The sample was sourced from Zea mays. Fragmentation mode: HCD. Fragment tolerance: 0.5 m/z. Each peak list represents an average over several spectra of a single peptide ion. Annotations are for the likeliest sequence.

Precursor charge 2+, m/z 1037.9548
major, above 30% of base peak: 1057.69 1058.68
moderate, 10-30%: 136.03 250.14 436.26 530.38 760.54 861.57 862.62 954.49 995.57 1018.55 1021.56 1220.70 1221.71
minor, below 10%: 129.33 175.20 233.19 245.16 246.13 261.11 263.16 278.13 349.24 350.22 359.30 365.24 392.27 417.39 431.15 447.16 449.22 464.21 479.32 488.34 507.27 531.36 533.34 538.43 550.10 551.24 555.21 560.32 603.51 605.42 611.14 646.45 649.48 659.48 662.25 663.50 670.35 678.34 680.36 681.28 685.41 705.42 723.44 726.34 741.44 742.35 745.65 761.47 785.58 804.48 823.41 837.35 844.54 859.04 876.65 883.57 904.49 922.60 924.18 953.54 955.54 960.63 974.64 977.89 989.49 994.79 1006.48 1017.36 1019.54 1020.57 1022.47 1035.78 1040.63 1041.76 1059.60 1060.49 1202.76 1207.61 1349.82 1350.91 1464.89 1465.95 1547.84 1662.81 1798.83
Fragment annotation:
* 175.20 = y1
* 417.39 = y3
* 530.38 = y4
* 659.48 = y5
* 760.54 = y6
* 861.57 = y7
* 960.63 = y8
* 1057.69 = y9
* 1220.70 = y10
* 1349.82 = y11
* 1464.89 = y12
* 278.13 = b2
* 349.24 = b3
* 464.21 = b4
* 726.34 = b6
* 1018.55 = b8
* 844.54 = y7-NH3
* 1040.63 = y9-NH3
* 1202.76 = y10-H2O
* 261.11 = b2-NH3
* 837.35 = b7-H2O
* 250.14 = a2
* 436.26 = a4
* 136.03 = Imm-Y
* 531.36 = y4 isotope
* 761.47 = y6 isotope
* 862.62 = y7 isotope
* 1019.54 = b8 isotope
* 1041.76 = y9-NH3 isotope
* 1058.68 = y9 isotope
* 1221.71 = y10 isotope
* 1350.91 = y11 isotope
* 1465.95 = y12 isotope
Proposed peptide: NYADM[Oxidation]DEYPVTTELQNR
Certainty: 99%
Molecular formula: C87H131N23O34S
Theoretical neutral mass: 2073.8949 Da
Explained intensity: 55%
Cleavages seen: 14 of 16
Residues the ladder does not order: N1-Y2, Q15-N16